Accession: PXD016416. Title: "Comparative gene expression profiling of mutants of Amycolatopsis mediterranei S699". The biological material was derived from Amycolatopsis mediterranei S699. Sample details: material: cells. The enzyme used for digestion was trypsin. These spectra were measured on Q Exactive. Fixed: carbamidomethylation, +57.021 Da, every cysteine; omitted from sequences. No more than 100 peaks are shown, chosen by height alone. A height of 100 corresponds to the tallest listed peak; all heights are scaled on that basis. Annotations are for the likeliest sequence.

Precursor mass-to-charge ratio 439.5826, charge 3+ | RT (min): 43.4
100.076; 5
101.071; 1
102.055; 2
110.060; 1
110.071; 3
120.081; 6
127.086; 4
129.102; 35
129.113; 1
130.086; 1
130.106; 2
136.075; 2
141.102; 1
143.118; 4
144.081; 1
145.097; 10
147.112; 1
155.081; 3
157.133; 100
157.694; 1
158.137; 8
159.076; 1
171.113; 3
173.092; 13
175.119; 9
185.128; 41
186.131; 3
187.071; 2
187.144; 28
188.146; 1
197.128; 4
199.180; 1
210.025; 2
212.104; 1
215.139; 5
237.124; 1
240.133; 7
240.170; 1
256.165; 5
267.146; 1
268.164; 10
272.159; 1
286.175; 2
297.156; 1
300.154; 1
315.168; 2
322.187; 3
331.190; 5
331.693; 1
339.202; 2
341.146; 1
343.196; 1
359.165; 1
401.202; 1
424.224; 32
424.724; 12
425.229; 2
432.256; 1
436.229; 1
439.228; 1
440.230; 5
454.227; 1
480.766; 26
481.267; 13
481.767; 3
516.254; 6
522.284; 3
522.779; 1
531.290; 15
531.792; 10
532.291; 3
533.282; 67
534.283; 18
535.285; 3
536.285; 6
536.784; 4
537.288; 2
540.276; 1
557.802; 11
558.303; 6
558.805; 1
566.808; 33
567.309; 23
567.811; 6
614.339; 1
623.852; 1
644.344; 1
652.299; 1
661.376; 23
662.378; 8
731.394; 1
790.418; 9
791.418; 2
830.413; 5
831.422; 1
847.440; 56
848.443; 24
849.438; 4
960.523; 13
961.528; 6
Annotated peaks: y1 +R (175.119); y2 +F (322.187); y3 +N (436.229); y4 +P (533.282); y4 2+ (267.146); y5 +K (661.376); y5 2+ (331.190); y6 +E (790.418); y7 +G (847.440); y7 2+ (424.224); y8 +I (960.523); y8 2+ (480.766); y9 2+ +T (531.290); y10 2+ +A (566.808); b2 +AL (185.128); b3 +A (256.165); y4-NH3 (516.254); y5-NH3 (644.344); y7-NH3 (830.413); y9-H2O 2+ (522.284); y9-NH3 2+ (522.779); y10-H2O 2+ (557.802); y11-H2O 2+ (614.339); b4-H2O (339.202); b9-H2O 2+ (432.256); a2 (157.133); int(IG-CO) (143.118); int(AT-CO) (145.097); int(AT-H2O) (155.081); int(GE-CO) (159.076); int(IG) (171.113); int(AT) (173.092); int(GE) (187.071); int(TI-CO) (187.144); int(TI-H2O) (197.128); int(PN) (212.104); int(TI) (215.139); int(LAT-H2O) (268.164); int(TIG) (272.159); int(LAT) (286.175); int(GEK-H2O) (297.156); int(IGE) (300.154); int(GEK) (315.168); int(ATIG) (343.196); int(TIGE) (401.202); imm(E) (102.055); imm(F) (120.081); imm(R) (129.113); a2 M+1 (158.137); b2 M+1 (186.131); int(TI-CO) M+1 (188.146); y5 2+ M+1 (331.693); y7 2+ M+1 (424.724); y7 2+ M+2 (425.229); y8 2+ M+1 (481.267); y8 2+ M+2 (481.767); y9 2+ M+1 (531.792); y9 2+ M+2 (532.291); y4 M+1 (534.283); y4 M+2 (535.285); y10-H2O 2+ M+1 (558.303); y10-H2O 2+ M+2 (558.805); y10 2+ M+1 (567.309); y10 2+ M+2 (567.811); y5 M+1 (662.378); y6 M+1 (791.418); y7-NH3 M+1 (831.422); y7 M+1 (848.443); y8 M+1 (961.528)
Peptide matches:
- ALATIGEKPNFR, 0.99
Mods: none
Molecular formula: C59H97N17O17
Calculated monoisotopic mass: 1315.7248 Da
Error: +0.9 ppm
Intensity explained: 88%
Bonds covered: 10 of 11
Observed mass: 1315.726 Da
Order not fixed by the main ion series: A1-L2